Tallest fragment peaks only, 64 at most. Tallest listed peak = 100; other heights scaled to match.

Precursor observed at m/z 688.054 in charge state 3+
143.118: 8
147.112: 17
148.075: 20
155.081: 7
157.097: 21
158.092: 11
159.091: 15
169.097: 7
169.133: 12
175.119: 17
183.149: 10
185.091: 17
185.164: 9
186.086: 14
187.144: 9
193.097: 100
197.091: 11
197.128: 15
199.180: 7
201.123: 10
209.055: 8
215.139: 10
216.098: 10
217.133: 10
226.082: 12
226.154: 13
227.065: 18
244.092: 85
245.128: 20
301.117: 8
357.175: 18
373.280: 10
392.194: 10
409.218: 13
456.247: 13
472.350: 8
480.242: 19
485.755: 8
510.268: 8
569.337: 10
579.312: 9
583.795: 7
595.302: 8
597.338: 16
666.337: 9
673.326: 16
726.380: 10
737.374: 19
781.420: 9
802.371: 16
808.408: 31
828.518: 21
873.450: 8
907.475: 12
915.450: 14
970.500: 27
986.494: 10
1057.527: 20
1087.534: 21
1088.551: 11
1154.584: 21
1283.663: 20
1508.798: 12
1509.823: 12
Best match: SALHWAAAVNNVDAAVVLLK - 0.99
Formula: C94H152N26O26
Calculated mass: 2061.1371 Da
Bond coverage: 10 of 19
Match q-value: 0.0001
Protein match: Neurogenic locus notch homolog protein 1 (NOTCH1, P46531)
Protein positions: 2030-2049
Organism: Homo sapiens
Observed mass: 2061.140 Da
Fragment matches: 808.408 (b8) | 828.518 (y8) | 737.374 (b7) | 147.112 (y1) | 159.091 (Imm-W) | 409.218 (b4) | 907.475 (b9) | 569.337 (y11-H2O^2) | 373.280 (y3) | 666.337 (b6) | 187.144 (y3^2) | 472.350 (y4) | 595.302 (b5)

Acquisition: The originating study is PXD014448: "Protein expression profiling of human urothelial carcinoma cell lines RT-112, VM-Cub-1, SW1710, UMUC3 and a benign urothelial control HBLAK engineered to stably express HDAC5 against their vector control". The sample was sourced from Homo sapiens. Sample details: strain: HBLAK; material: cultured cells; genotype: empty vector control; health: benign urothelial; medium: CnT-Prime epithelial culture medium. Digestion protease: trypsin. Spectra were recorded on Q Exactive using HCD fragmentation.